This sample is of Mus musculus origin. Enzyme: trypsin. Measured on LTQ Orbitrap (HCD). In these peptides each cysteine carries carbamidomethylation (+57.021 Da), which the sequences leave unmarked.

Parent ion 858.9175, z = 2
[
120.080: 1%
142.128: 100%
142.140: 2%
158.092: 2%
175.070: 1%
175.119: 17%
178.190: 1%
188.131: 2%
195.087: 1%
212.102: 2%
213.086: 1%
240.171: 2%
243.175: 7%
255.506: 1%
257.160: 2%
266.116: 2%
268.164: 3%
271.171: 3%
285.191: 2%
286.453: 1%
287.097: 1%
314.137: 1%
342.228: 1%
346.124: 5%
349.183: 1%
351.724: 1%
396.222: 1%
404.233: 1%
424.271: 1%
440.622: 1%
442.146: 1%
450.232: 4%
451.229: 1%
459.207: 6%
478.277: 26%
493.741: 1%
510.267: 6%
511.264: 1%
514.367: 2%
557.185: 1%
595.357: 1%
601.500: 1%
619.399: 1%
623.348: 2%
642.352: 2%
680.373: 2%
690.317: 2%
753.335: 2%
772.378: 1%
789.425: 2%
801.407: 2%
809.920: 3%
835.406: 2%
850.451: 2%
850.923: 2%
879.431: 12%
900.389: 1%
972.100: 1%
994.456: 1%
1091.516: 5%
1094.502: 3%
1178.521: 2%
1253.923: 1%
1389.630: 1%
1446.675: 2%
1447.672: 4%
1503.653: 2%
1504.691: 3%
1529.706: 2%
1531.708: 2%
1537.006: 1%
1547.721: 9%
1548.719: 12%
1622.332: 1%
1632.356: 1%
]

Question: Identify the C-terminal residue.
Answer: Arginine (R)

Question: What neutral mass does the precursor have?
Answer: 1715.820 Da, i.e. (m/z − 1.00728) × 2.

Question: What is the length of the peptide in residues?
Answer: Its length is 16 residues.

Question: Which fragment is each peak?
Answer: 175.119: y1 +R; 478.277: y4 +GFV; 879.431: y8; 994.456: y9 +D; 1091.516: y10 +P; 1178.521: y11 +S; 1389.630: y13 +PN; 1446.675: y14 +G; 1547.721: y15 +T; 271.171: b2 +(+32.06)-HT; 158.092: y1-17; 257.160: y2-17; 404.233: y3-17; 690.317: y6-17; 1529.706: y15-18; 142.128: a1; 243.175: a2; 212.102: int(PN); 213.086: int(PD); 287.097: int(NDG); 120.080: imm F; 1548.719: y15 M+1

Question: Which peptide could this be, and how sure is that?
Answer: (+32.06)-HTGPNSPDTANDGFVR
Certainty: 90%
Runners-up: n/a